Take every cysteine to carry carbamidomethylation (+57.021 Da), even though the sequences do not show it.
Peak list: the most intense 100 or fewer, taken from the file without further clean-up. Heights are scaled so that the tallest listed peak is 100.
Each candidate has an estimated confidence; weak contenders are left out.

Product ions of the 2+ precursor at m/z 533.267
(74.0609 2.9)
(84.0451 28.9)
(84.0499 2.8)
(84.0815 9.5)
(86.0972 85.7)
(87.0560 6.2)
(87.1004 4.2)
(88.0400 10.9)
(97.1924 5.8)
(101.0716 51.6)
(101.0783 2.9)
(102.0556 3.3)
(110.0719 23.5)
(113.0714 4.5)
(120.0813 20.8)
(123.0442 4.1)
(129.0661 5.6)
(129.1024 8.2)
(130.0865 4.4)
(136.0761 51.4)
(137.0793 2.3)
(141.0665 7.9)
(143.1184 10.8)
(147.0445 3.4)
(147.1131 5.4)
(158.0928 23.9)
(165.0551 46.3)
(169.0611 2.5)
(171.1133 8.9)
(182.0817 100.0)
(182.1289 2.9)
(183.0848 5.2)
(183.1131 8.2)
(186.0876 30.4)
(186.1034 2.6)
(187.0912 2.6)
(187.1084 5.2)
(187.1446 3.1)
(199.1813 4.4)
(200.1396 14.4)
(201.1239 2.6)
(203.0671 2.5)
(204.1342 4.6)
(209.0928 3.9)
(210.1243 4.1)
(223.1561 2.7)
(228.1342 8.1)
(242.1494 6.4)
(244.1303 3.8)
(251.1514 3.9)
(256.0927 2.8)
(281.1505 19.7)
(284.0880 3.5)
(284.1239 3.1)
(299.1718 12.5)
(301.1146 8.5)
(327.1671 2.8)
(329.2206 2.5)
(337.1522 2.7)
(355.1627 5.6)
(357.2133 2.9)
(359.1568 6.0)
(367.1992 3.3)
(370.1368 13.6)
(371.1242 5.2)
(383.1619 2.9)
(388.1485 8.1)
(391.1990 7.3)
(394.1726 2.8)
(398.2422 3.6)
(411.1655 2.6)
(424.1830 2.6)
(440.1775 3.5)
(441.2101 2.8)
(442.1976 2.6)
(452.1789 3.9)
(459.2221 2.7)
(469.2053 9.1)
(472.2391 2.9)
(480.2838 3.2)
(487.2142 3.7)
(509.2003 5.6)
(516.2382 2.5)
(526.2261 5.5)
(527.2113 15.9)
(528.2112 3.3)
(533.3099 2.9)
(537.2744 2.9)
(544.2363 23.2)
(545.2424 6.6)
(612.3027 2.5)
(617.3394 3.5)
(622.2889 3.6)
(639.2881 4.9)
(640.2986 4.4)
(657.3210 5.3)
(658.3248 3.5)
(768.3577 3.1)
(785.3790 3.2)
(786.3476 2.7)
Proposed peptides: {"NADSVGIQVY": "firm"}
PTMs: none
Chemical formula: C46H72N12O17
Monoisotopic mass: 1064.5138 Da
Explained intensity: 69%
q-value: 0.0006
Peptide ends: one end was not made by the enzyme
Interpreted peaks: 182.08 = y1; 86.10 = imm L/I; 101.07 = imm Q; 136.08 = imm Y; 186.09 = b2; 84.05 = imm Q-NH3; 158.09 = a2; 544.24 = b6; 281.15 = y2; 527.21 = b6-NH3; 200.14 = int QV-CO; 370.14 = b4-H2O; 299.17 = int GIQ; 88.04 = imm D; 143.12 = int GI-CO; 469.21 = b5-H2O; 171.11 = int GI; 301.11 = b3; 388.15 = b4; 228.13 = int QV; 391.20 = y3-H2O; 545.24 = b6 13C; 242.15 = int IQ; 87.06 = a1; 359.16 = int DSVG; 526.23 = b6-H2O; 657.32 = b7; 183.08 = y1 13C; 187.11 = int SV; 371.12 = b4-NH3; 87.10 = imm L/I 13C; 244.13 = int SVG; 487.21 = b5; 398.24 = int VGIQ; 284.09 = b3-NH3; 658.32 = b7 13C; 528.21 = b6-NH3 13C; 785.38 = b8; 768.36 = b8-NH3; 357.21 = int SVGI; 459.22 = a5; 187.09 = b2 13C; 203.07 = int DS; 169.06 = b2-NH3; 516.24 = a6; 137.08 = imm Y 13C

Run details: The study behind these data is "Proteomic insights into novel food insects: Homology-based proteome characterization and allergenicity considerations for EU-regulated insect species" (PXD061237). Sample details: material: dried whole insect powder. The protein sample was treated with trypsin for digestion. These spectra were measured on Q Exactive HF.